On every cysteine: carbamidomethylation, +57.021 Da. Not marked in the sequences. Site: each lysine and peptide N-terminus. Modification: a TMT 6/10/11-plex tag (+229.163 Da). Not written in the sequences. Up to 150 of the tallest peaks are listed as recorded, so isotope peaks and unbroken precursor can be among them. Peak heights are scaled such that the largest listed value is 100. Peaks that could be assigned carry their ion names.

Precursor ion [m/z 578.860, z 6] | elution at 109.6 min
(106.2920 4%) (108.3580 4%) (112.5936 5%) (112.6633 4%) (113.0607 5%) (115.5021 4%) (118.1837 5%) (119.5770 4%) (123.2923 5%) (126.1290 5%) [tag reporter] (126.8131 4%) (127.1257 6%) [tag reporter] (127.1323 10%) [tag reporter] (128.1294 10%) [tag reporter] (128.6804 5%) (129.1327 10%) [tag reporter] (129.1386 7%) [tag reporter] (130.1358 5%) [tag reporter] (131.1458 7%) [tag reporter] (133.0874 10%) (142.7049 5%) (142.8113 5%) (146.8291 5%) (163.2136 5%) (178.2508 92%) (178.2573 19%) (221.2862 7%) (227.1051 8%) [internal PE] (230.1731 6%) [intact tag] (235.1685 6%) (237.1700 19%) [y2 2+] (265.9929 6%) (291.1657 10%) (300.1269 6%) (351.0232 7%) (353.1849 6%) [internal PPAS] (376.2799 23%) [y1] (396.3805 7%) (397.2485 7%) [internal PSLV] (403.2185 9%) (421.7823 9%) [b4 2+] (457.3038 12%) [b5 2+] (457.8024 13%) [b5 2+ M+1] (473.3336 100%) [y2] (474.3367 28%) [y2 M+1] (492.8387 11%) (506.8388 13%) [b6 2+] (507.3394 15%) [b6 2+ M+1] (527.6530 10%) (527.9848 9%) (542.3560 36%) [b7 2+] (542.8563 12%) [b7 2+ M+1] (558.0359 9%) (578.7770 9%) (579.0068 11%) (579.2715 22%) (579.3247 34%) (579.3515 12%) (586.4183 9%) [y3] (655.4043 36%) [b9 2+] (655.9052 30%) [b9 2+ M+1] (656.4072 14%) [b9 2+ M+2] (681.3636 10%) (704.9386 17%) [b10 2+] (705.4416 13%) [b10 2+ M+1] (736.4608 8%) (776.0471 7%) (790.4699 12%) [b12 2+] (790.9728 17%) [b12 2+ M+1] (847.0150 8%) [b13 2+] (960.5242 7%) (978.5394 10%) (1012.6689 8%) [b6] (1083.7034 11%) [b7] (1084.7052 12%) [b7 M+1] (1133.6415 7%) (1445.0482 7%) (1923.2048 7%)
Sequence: KTPGAVAPEVNGLPPASITNPSLVIIPK
Confidence in the match: 0.90
Mods: only the fixed ones
Formula: C151[13C]12H274N35[15N]3O43
Backbone bonds with an ion: 11 of 27
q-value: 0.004
Order taken from the database: K1-G4, P8-E9, N11-G12, P14-I25

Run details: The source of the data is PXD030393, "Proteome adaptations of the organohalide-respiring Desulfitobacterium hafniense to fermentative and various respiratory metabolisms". Sample source (organism): Desulfitobacterium hafniense DCB-2. Enzyme: trypsin. MS instrument: Orbitrap Fusion Lumos | fragmentation: HCD.